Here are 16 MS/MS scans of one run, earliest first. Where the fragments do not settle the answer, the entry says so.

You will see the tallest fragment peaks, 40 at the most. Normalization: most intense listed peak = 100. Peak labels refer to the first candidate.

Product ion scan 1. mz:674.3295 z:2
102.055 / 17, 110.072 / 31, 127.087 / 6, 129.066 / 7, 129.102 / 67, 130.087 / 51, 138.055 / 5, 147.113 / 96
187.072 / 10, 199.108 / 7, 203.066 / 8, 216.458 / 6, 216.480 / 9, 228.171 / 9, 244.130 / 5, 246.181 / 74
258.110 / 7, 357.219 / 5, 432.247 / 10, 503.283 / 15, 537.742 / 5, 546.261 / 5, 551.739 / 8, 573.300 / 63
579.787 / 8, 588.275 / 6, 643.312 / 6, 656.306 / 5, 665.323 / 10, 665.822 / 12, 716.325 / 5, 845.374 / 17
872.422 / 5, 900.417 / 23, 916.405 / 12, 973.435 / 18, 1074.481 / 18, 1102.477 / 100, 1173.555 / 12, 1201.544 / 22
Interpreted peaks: y1 +K 147.113, y2 +V 246.181, y4 +GE 432.247, y5 +A 503.283, y11^2+ 573.300, b2 +SD 203.066, b6 588.275, b8 +QE 845.374, b9 +A 916.405, b10 +G 973.435, b11 +E 1102.477, b11^2+ 551.739, b12 +V 1201.544, y1-H2O 129.102, y1-NH3 130.087, y2-H2O 228.171, a11 1074.481, a12 1173.555, precursor-H2O^2+ 665.323, precursor-NH3^2+ 665.822, int AG 129.066, int GE 187.072, int QE 258.110, imm. E 102.055
Proposed peptide: SDGTARQEAGEVK, 99%
Modifications: none
Error: +1.4 ppm
Share of listed intensity explained: 83%
Protein's organism: Hermetia illucens

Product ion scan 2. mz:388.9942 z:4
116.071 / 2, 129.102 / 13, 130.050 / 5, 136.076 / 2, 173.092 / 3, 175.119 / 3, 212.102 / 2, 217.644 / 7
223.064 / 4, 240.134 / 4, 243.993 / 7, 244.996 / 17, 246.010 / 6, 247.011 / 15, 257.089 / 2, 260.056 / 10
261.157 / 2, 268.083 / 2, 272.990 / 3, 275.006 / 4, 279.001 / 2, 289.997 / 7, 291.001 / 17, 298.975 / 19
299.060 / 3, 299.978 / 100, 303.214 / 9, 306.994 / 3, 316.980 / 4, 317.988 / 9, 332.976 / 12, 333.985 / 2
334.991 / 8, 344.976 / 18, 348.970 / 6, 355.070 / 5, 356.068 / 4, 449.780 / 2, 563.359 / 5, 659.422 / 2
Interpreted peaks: y1 +R 175.119, y2 +K 303.214, y5 +KLD 659.422, y9^2+ 563.359, y7-NH3^2+ 449.780, a2 173.092
Proposed peptide: AEKVPLQKKLDKR, 90%
Modifications: none
Error: +1.0 ppm
Share of listed intensity explained: 7%
Protein's organism: Hermetia illucens

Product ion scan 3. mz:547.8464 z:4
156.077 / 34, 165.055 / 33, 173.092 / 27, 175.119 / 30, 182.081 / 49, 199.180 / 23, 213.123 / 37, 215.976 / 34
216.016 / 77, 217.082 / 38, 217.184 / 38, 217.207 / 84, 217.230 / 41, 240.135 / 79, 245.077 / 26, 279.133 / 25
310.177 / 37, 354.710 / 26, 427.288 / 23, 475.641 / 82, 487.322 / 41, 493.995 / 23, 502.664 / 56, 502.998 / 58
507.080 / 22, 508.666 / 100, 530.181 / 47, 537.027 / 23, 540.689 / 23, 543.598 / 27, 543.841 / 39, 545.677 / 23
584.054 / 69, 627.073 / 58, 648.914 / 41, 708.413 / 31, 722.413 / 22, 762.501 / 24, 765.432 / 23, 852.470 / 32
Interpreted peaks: y1 +Y 182.081, y2 +K 310.177, b12^2+ 648.914, b13^3+ +K 475.641, b14^2+ +V 762.501, b14^3+ 508.666, b16^3+ +II 584.054, b17^3+ +E 627.073, precursor-NH3^4+ 543.598
Proposed peptide: GRVRTKTVKKAAKVIIEKY, 90%
Modifications: none
Error: -0.7 ppm
Share of listed intensity explained: 30%
Protein's organism: Hermetia illucens

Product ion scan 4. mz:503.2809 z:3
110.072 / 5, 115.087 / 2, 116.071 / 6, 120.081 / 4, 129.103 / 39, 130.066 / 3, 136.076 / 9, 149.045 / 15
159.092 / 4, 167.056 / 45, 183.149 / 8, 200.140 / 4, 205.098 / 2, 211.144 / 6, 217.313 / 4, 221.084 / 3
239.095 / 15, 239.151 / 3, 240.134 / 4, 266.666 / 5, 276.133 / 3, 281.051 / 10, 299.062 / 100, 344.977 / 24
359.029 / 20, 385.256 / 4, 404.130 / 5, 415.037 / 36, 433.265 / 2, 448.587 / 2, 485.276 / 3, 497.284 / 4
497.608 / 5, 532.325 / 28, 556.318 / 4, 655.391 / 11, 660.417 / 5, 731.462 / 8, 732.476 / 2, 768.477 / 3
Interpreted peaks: y4 532.325, y4^2+ 266.666, y5 +K 660.417, y6 +A 731.462, b2-H2O 239.151, b2-NH3 240.134, b2-H2O^2+ 120.081, precursor-H2O^3+ 497.284, precursor-NH3^3+ 497.608, imm. Y 136.076
Proposed peptide: QKEEYVAKPLRF, 90%
Modifications: none
Error: +0.9 ppm
Share of listed intensity explained: 16%
Protein's organism: Hermetia illucens

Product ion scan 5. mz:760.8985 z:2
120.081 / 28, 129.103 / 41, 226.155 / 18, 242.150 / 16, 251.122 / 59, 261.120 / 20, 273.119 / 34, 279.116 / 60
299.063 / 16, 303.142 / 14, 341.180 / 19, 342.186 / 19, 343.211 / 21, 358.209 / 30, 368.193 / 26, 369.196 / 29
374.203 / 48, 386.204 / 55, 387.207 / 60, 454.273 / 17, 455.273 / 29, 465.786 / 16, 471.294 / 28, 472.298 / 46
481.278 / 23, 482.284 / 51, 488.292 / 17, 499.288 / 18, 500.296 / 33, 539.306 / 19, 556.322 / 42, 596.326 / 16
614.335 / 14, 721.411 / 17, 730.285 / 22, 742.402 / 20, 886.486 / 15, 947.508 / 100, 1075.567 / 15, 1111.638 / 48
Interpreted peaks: y7 886.486, y9 +PK 1111.638, y9^2+ 556.322, b2 +MF 279.116, y8-NH3^2+ 499.288, a2 251.122, imm. F 120.081
Proposed peptide: MFMPKQHRVAIY, 90%
Modifications: none
Error: +2.1 ppm
Share of listed intensity explained: 22%
Protein's organism: Hermetia illucens

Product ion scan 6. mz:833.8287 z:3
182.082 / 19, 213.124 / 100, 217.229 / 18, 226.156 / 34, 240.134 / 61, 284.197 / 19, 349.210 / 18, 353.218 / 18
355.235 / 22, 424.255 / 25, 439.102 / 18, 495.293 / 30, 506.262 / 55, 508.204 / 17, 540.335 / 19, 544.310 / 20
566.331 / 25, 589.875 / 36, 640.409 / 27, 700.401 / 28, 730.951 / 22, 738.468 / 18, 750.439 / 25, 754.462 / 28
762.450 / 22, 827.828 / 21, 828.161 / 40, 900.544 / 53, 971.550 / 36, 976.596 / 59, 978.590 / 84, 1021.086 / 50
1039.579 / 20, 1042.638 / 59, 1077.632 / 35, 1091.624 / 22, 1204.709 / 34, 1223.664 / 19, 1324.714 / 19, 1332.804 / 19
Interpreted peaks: y1 +Y 182.082, y9 976.596, y10 +D 1091.624, y11 +L 1204.709, y12 +K 1332.804, y13^2+ +K 730.951, y16^2+ +PLE 900.544, y18^2+ +GV 978.590, y19^2+ +K 1042.638, b5 544.310, b7 +GV 700.401, b10 +PLE 1039.579, b14^2+ 762.450, precursor-H2O^3+ 827.828, precursor-NH3^3+ 828.161, int GLL 284.197
Proposed peptide: ASEKKGVPLEKKLDKRGLLGLGY, 90%
Modifications: none
Error: +2.3 ppm
Share of listed intensity explained: 42%
Protein's organism: Hermetia illucens

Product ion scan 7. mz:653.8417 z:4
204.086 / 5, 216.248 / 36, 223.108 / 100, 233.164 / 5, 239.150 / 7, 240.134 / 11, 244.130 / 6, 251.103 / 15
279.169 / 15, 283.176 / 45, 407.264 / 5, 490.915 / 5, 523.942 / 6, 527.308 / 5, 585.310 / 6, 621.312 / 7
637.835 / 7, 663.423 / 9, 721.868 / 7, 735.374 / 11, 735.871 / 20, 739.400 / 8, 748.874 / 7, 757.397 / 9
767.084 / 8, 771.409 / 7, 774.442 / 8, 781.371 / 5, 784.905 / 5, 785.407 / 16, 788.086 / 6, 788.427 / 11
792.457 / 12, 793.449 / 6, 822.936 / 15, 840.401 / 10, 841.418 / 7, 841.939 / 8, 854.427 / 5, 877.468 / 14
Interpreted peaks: y2 +FI 279.169, y3 +K 407.264, y5 +KQ 663.423, y6 +E 792.457, y13^2+ 822.936, y19^3+ 788.086, b2 +SY 251.103, b7 840.401, y6-H2O 774.442, a2 223.108, y19^3+ iso1 788.427
Proposed peptide: SYM(ox)TKNVKYADKDFLEKQKFI, 90%
Modifications: oxidation on M3
Error: +0.8 ppm
Share of listed intensity explained: 41%
Protein's organism: Hermetia illucens

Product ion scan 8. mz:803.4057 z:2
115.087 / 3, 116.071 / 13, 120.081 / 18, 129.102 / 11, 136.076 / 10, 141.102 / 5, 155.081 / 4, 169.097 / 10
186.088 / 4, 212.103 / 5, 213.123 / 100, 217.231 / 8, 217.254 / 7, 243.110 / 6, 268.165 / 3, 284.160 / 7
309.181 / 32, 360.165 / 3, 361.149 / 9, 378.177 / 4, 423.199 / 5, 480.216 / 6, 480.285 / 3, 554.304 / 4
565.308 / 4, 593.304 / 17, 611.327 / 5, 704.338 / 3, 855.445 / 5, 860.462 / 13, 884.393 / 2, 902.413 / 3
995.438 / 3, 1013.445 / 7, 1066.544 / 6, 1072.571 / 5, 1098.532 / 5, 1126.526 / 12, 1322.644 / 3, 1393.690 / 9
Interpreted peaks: y1 +P 116.071, y2 +P 213.123, y3 +A 284.160, y5 +PV 480.285, y11 1072.571, b2 +AN 186.088, b3 +G 243.110, b10 1013.445, b11 +I 1126.526, b13 +PV 1322.644, b14 +A 1393.690, b10-H2O 995.438, a11 1098.532, int AP-CO 141.102, int AP 169.097, int PVA 268.165, int PTGSHI 593.304, imm. Y 136.076
Proposed peptide: ANGYQPTGSHIPVAPP, 99%
Modifications: none
Error: +1.3 ppm
Share of listed intensity explained: 58%
Protein's organism: Hermetia illucens

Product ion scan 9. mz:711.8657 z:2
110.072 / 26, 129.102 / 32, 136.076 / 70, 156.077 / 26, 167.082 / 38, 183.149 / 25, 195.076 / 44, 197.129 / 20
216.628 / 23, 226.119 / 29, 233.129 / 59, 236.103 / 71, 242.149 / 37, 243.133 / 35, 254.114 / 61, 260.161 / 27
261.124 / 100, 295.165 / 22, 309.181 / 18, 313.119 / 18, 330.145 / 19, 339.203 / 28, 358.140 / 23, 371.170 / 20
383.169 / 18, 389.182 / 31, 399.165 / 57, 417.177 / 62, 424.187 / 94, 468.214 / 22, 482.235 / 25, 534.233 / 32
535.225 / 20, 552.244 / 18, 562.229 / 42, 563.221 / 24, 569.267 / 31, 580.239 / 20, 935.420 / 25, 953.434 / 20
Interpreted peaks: y2 +QL 260.161, b4 383.169, b5 +V 482.235, b6 +S 569.267, b10 953.434, y2-H2O 242.149, y2-NH3 243.133, b8-H2O^2+ 389.182, b10-H2O 935.420, b10-H2O^2+ 468.214, imm. H 110.072
Proposed peptide: ASSHVSPEGTPIQL, 90%
Modifications: none
Error: +1.3 ppm
Share of listed intensity explained: 21%
Protein's organism: Hermetia illucens

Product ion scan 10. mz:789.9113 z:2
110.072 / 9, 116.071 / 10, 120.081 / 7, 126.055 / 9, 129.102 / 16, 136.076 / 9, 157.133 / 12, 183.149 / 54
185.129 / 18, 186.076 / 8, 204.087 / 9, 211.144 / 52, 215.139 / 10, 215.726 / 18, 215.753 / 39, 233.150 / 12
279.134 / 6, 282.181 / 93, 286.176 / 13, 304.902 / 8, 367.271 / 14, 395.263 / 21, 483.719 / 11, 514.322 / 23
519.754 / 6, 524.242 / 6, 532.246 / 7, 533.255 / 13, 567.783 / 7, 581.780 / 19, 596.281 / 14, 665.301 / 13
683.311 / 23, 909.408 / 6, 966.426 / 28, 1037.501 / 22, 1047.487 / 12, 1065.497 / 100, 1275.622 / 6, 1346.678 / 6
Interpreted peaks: y2 +LT 233.150, y5 +PIA 514.322, b7 596.281, b8 +S 683.311, b10 +PE 909.408, b11 +G 966.426, b11^2+ 483.719, b12 +V 1065.497, b12^2+ 533.255, b13^2+ +P 581.780, b15 +IA 1346.678, y2-H2O 215.139, y3-H2O 286.176, b8-H2O 665.301, b12-H2O 1047.487, b12-H2O^2+ 524.242, a12 1037.501, int IA-CO 157.133, int PI-CO 183.149, int IA 185.129, int PI 211.144, int PIA 282.181, int PIAL 395.263, imm. H 110.072
Proposed peptide: AGAASHTSPEGVPIALT, 99%
Modifications: none
Error: +2.0 ppm
Share of listed intensity explained: 77%
Protein's organism: Hermetia illucens

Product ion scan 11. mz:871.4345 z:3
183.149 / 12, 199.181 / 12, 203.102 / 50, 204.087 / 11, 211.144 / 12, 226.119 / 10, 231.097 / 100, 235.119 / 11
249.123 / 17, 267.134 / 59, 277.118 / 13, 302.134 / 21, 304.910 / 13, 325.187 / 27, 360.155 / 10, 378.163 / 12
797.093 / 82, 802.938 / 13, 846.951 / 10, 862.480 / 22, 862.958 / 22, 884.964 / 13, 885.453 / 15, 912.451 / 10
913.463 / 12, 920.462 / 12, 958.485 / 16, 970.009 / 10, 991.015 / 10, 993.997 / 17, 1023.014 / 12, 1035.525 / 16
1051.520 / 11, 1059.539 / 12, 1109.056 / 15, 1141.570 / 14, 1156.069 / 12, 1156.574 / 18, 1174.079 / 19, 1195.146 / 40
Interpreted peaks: y2 +TF 267.134, y16^2+ 993.997, y19^2+ +PLN 1156.069, b2 +TE 231.097, b3 +A 302.134, b16^2+ 913.463, b17^2+ +I 970.009, b18^2+ +M 1035.525, b19^2+ +F 1109.056, y2-H2O 249.123, y3-H2O 378.163, a2 203.102, int PL-CO 183.149, int PL 211.144, int FE 277.118, int PLN 325.187, y19^2+ iso1 1156.574
Proposed peptide: TEAPLNPKANREKM(ox)TQIMFETF, 90%
Modifications: oxidation on M14
Error: +1.6 ppm
Share of listed intensity explained: 51%

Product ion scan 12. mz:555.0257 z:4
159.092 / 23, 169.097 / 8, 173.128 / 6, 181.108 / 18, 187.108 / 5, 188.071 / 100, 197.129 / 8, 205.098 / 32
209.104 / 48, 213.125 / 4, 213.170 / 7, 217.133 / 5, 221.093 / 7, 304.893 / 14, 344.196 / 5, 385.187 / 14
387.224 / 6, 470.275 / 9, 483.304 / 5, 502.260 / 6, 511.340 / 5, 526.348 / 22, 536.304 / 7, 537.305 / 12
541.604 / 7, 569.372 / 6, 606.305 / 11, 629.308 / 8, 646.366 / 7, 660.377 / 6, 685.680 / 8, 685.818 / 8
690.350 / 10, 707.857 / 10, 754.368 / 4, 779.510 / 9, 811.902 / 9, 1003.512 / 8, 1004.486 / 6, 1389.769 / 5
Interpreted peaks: y1 +W 205.098, b2 +HA 209.104, b7 646.366, b10 +HGY 1003.512, b10^2+ 502.260, b12^2+ +HA 606.305, b14^2+ +PA 690.350, b16^2+ +WG 811.902, b16^3+ 541.604, a2 181.108, imm. W 159.092
Proposed peptide: HAPAVVAHGYHAPAWGYGGIW, 90%
Modifications: none
Error: +1.5 ppm
Share of listed intensity explained: 36%
Protein's organism: Hermetia illucens

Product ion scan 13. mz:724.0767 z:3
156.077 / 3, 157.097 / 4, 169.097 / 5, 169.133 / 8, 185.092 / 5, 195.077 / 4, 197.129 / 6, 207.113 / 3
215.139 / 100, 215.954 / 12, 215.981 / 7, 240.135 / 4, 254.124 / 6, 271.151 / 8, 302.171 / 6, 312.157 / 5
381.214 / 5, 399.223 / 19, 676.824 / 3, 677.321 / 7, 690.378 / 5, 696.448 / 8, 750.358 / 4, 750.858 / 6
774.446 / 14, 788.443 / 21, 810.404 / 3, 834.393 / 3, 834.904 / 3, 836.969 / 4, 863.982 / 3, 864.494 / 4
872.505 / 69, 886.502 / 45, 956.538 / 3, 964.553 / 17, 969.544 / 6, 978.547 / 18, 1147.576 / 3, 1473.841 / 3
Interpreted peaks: y2 +PV 215.139, y3 +S 302.171, y4 +P 399.223, b2 +NR 271.151, b12^2+ 690.378, b14^2+ +PV 788.443, b15^2+ +P 836.969, b16^2+ +V 886.502, b18^2+ +PS 978.547, y2-H2O 197.129, y4-H2O 381.214, b2-NH3 254.124, b18-H2O^2+ 969.544, int PS-CO 157.097, int PS 185.092
Proposed peptide: NRPVPVSVNRPYPVPVPSPV, 90%
Modifications: none
Error: +1.1 ppm
Share of listed intensity explained: 56%
Protein's organism: Hermetia illucens

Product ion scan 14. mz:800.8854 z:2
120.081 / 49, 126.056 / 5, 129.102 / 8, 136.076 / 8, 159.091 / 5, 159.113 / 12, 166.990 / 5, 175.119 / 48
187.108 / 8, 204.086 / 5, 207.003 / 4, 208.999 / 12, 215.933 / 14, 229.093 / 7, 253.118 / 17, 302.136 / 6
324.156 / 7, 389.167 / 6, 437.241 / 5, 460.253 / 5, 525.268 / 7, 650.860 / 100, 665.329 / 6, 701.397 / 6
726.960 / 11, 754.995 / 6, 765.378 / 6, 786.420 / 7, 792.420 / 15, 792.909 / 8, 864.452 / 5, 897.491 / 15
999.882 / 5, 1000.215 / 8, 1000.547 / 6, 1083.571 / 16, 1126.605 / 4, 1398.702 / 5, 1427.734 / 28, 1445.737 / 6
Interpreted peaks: y2 +FS 253.118, y3 +A 324.156, b3 +GGN 229.093, b7 665.329, imm. F 120.081
Proposed peptide: GGNPPEIAEQVQGAFS, 90%
Modifications: none
Error: +2.1 ppm
Share of listed intensity explained: 17%
Protein's organism: Hermetia illucens

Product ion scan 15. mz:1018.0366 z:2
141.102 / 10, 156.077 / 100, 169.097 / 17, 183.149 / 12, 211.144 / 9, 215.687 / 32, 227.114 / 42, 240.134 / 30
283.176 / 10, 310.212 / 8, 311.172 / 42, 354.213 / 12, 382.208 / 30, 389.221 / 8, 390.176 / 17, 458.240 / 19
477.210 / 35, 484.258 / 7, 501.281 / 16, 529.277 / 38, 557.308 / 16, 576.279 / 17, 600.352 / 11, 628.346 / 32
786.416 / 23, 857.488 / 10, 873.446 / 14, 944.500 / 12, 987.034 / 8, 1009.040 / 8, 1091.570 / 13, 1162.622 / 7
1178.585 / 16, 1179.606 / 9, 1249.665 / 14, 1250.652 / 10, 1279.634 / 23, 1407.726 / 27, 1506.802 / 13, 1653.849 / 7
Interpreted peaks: y1 +H 156.077, y2 +A 227.114, y3 +Y 390.176, y4 +S 477.210, y7 +PVI 786.416, y8 +S 873.446, y9 +A 944.500, y10 +F 1091.570, y11 +S 1178.585, y12 +T 1279.634, y13 +K 1407.726, y14 +V 1506.802, y15 +F 1653.849, b6 628.346, b8 +KT 857.488, b11 +SFA 1162.622, b12 +S 1249.665, precursor-H2O^2+ 1009.040, int PA-CO 141.102, int PA 169.097, int PVI 310.212
Proposed peptide: RGPAFVKTSFASPVISYAH, 90%
Modifications: none
Error: -4.9 ppm
Share of listed intensity explained: 57%
Protein's organism: Hermetia illucens

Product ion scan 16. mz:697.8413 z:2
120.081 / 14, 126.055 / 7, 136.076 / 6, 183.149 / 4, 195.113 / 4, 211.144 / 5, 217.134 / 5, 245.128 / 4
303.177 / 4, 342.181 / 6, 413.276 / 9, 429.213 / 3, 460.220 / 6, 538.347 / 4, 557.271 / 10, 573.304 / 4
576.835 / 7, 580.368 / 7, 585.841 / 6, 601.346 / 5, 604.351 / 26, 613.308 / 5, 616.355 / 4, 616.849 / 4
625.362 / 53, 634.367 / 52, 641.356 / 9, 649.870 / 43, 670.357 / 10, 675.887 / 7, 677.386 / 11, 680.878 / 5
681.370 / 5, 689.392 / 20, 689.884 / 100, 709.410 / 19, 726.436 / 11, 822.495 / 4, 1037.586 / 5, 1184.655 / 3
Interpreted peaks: b6 613.308, imm. F 120.081, imm. Y 136.076
Proposed peptide: HAAYVAPAYGFDL, 60%

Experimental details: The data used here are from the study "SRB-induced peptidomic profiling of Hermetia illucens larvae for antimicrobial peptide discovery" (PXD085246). organism=Hermetia illucens. The study looks for antimicrobial peptides that black soldier fly larvae make when challenged with the sulfate-reducing bacterium Desulfovibrio vulgaris. Fifth-instar larvae injected with D. vulgaris were compared with untreated control larvae by peptidomics, and upregulated peptides were screened as antimicrobial candidates. The sample: material: whole larvae; time: fifth-instar larvae, 24 h after challenge; treatment: untreated control; extract: 8 M urea lysate, ultrafiltration filtrate (peptides). Measurement was carried out with no protease digestion. Setup: Q Exactive HF-X, HCD.